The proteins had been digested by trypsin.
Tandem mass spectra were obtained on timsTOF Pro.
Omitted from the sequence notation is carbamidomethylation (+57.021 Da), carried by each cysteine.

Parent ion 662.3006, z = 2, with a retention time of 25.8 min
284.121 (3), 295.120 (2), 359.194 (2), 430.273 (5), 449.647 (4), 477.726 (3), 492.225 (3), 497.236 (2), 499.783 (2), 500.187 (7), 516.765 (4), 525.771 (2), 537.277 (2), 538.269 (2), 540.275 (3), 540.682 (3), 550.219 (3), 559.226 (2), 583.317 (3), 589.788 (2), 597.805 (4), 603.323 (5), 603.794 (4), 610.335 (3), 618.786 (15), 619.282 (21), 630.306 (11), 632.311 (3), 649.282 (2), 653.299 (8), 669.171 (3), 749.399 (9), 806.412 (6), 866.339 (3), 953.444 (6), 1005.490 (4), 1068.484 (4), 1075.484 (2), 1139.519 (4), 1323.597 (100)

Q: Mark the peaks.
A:
- y4, 430.27
- y7 +FGD, 749.40
- y8 +G, 806.41
- y9 +M(ox), 953.44
- y10 +D, 1068.48
- y11 +A, 1139.52
- y12(2+) +P, 618.79
- b5-H2O, 500.19
- parent-CH4SO(2+), 630.31
- parent-H2O(2+), 653.30
- parent, 1323.60
- int. PAD, 284.12
- y12(2+) iso1, 619.28

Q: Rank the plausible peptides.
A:
1. SPADM(ox)GFGDAAIR	0.99

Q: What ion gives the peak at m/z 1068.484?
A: m/z 1068.484, ion y10, the last 10 residues (DMGFGDAAIR), charge 1+.